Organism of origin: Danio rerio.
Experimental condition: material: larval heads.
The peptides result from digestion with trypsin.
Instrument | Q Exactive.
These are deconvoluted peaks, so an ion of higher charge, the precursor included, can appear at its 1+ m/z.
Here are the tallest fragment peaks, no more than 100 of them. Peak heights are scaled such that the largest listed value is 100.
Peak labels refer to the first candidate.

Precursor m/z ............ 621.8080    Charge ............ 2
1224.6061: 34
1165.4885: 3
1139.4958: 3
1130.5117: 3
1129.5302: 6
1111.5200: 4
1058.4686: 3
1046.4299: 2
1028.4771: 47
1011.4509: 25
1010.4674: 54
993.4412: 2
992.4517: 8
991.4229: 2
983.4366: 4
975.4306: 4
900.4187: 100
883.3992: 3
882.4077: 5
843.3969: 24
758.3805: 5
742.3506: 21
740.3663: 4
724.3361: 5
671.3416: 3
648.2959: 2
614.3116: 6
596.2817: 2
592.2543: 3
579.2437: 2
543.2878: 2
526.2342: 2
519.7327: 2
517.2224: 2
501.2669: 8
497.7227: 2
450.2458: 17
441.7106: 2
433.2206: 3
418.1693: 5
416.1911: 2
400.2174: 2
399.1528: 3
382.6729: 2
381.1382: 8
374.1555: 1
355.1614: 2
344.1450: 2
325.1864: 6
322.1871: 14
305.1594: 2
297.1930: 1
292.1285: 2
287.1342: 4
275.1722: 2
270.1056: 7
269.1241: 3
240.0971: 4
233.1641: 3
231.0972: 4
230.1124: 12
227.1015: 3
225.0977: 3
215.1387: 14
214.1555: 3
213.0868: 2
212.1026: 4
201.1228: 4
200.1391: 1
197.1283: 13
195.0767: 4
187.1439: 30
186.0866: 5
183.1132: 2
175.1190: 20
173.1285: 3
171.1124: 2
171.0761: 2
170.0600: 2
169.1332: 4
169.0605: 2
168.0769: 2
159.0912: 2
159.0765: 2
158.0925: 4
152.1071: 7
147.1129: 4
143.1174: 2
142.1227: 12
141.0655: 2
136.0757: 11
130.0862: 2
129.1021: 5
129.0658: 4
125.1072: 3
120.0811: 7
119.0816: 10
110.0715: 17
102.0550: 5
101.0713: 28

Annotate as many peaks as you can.
y(1) +R = 175.1190, y(2) +F = 322.1871, y(3) +Q = 450.2458, y(5) +EY = 742.3506, y(6) +T = 843.3969, y(7) +G = 900.4187, y(8) +Q = 1028.4771, y(9) +T = 1129.5302, b(2) +LT = 215.1387, b(4) +QG = 400.2174, b(5) +T = 501.2669, y(1)-NH3 = 158.0925, y(2)-NH3 = 305.1594, y(3)-NH3 = 433.2206, y(4)-NH3 = 596.2817, y(5)-H2O = 724.3361, y(7)-H2O = 882.4077, y(7)-NH3 = 883.3992, y(7)-H2O++ = 441.7106, y(8)-H2O = 1010.4674, y(8)-NH3 = 1011.4509, y(9)-H2O = 1111.5200, b(2)-H2O = 197.1283, b(3)-H2O = 325.1864, a(2) = 187.1439, int(GT-H2O) = 141.0655, int(GT) = 159.0765, int(QG) = 186.0866, int(TQ-H2O) = 212.1026, int(TE-H2O) = 213.0868, int(TQ) = 230.1124, int(TE) = 231.0972, int(TQG-H2O) = 269.1241, int(TQG) = 287.1342, int(YQ) = 292.1285, immonium Q = 101.0713, immonium E = 102.0550, immonium F = 120.0811, immonium Y = 136.0757

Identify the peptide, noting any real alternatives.
LTQGTEYQFR
ID confidence: confident, 99%

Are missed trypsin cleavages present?
None were missed.

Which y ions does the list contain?
y1, y2, y3, y5, y6, y7, y8 and y9.

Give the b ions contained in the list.
b2, b4 and b5.

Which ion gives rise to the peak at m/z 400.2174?
The peak at m/z 400.2174 comes from b(4), that is, the first 4 residues (LTQG), charge 1+.